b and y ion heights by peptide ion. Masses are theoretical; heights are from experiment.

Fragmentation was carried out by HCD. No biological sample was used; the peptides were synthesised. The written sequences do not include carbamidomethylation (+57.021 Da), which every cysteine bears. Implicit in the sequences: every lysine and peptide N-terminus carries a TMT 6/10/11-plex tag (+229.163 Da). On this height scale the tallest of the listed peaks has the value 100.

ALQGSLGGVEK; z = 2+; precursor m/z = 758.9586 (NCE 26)
301.21 81% [b1] | 376.28 95% [y1] | 414.29 79% [b2] | 505.32 43% [y2] | 542.35 80% [b3] |
552.32 6% [y9++] | 599.37 24% [b4] | 604.39 9% [y3] | 608.86 9% [y10++] | 661.41 33% [y4] |
686.40 42% [b5] | 718.43 98% [y5] | 799.49 54% [b6] | 831.51 33% [y6] | 856.51 21% [b7] |
913.53 20% [b8] | 918.55 29% [y7] | 975.57 100% [y8] | 1012.60 38% [b9] | 1103.63 65% [y9] |
1141.64 52% [b10] | 1216.71 61% [y10]

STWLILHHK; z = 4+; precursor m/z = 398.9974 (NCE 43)
257.17 54% [y2++] | 317.20 58% [b1] | 325.70 40% [y3++] | 376.28 91% [y1] | 382.24 8% [y4++] |
418.25 75% [b2] | 438.78 3% [y5++] | 495.33 5% [y6++] | 513.33 100% [y2] | 604.33 17% [b3] |
650.39 9% [y3] | 717.41 2% [b4] | 763.48 2% [y4]

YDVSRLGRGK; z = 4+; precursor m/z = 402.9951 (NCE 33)
188.64 1% [y1++] | 323.71 6% [y4++] | 367.91 100% [y8+++] | 376.28 9% [y1] | 380.26 15% [y5++] |
392.89 4% [b8+++] | 393.23 9% [b1] | 406.25 4% [y9+++] | 425.73 3% [b5++] | 433.30 10% [y2] |
482.28 2% [b6++] | 501.82 1% [y7++] | 508.26 73% [b2] | 510.79 4% [b7++] | 607.33 5% [b3]

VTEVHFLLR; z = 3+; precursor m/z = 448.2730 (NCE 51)
175.12 75% [y1] | 288.20 14% [y2] | 329.24 100% [b1] | 401.29 17% [y3] | 430.29 78% [b2] |
548.36 25% [y4] | 559.33 75% [b3] | 658.40 8% [b4] | 685.41 3% [y5]

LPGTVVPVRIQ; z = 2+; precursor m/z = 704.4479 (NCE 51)
147.08 21% [y1] | 260.16 15% [y2] | 343.25 100% [b1] | 416.26 12% [y3] | 497.33 16% [b3] |
515.33 7% [y4] | 598.38 66% [b4] | 612.38 37% [y5] | 697.44 33% [b5] | 711.45 10% [y6] |
796.51 8% [b6] | 810.52 5% [y7] | 911.57 3% [y8] | 968.59 7% [y9] | 1065.64 18% [y10]

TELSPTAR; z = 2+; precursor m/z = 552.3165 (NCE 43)
175.12 100% [y1] | 246.16 14% [y2] | 331.22 20% [b1] | 347.20 3% [y3] | 444.26 23% [y4] |
460.26 71% [b2] | 531.29 16% [y5] | 573.34 57% [b3] | 644.37 33% [y6] | 660.38 96% [b4] |
757.43 2% [b5] | 773.42 14% [y7] | 858.48 12% [b6]

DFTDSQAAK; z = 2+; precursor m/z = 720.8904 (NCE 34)
345.20 68% [b1] | 376.28 58% [y1] | 447.31 37% [y2] | 492.27 23% [b2] | 518.35 33% [y3] |
593.31 15% [b3] | 646.41 11% [y4] | 708.34 100% [b4] | 733.44 82% [y5] | 795.37 10% [b5] |
848.47 13% [y6] | 923.43 15% [b6] | 949.52 14% [y7] | 994.47 15% [b7] | 1065.51 13% [b8] |
1096.58 14% [y8]

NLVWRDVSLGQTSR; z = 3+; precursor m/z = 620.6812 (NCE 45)
175.12 64% [y1] | 246.13 1% [y4++] | 262.15 14% [y2] | 344.21 74% [b1] | 363.20 9% [y3] |
449.78 7% [b5++] | 457.30 100% [b2] | 491.26 4% [y4] | 507.29 30% [b6++] | 548.28 33% [y5] |
556.37 83% [b3] | 556.82 5% [b7++] | 559.80 2% [y10++] | 600.34 25% [b8++] | 652.84 2% [y11++] |
656.88 6% [b9++] | 661.36 15% [y6] | 685.39 14% [b10++] | 702.37 3% [y12++] | 742.44 13% [b4] |
748.39 34% [y7] | 749.42 14% [b11++] | 758.92 3% [y13++] | 843.46 3% [b13++] | 847.46 31% [y8] |
962.49 23% [y9] | 1013.57 4% [b6] | 1112.64 2% [b7] | 1199.67 2% [b8] | 1369.78 3% [b10]

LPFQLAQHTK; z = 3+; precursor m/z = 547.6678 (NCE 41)
307.69 11% [y3++] | 343.25 100% [b1] | 376.28 45% [y1] | 407.24 1% [y5++] | 440.31 11% [b2] |
477.32 89% [y2] | 587.38 64% [b3] | 614.38 37% [y3] | 649.87 2% [y9++] | 715.43 73% [b4] |
742.44 8% [y4] | 813.48 10% [y5] | 828.52 19% [b5] | 899.56 12% [b6] | 926.56 3% [y6] |
1027.61 4% [b7]

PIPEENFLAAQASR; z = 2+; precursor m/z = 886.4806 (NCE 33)
175.12 9% [y1] | 262.15 2% [y2] | 327.22 5% [b1] | 333.19 3% [y3] | 440.31 100% [b2] |
461.25 2% [y4] | 532.28 4% [y5] | 603.32 5% [y6] | 666.40 6% [b4] | 666.83 1% [y12++] |
716.40 3% [y7] | 795.45 5% [b5] | 863.47 4% [y8] | 909.49 7% [b6] | 977.52 6% [y9] |
1056.56 6% [b7] | 1106.56 6% [y10] | 1169.64 4% [b8] | 1235.60 2% [y11] | 1240.68 4% [b9] |
1311.71 2% [b10] | 1332.65 49% [y12] | 1445.74 3% [y13] | 1597.84 2% [b13]

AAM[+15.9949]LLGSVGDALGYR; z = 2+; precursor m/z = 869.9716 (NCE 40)
175.12 32% [y1] | 301.21 44% [b1] | 338.18 4% [y2] | 372.24 38% [b2] | 395.20 7% [y3] |
508.29 7% [y4] | 519.28 12% [b3] | 579.32 100% [y5] | 632.36 8% [b4] | 694.35 3% [y6] |
745.45 4% [b5] | 751.37 7% [y7] | 850.44 6% [y8] | 889.50 3% [b7] | 937.47 5% [y9] |
994.50 21% [y10] | 1107.58 12% [y11] | 1160.62 2% [b10] | 1220.66 10% [y12]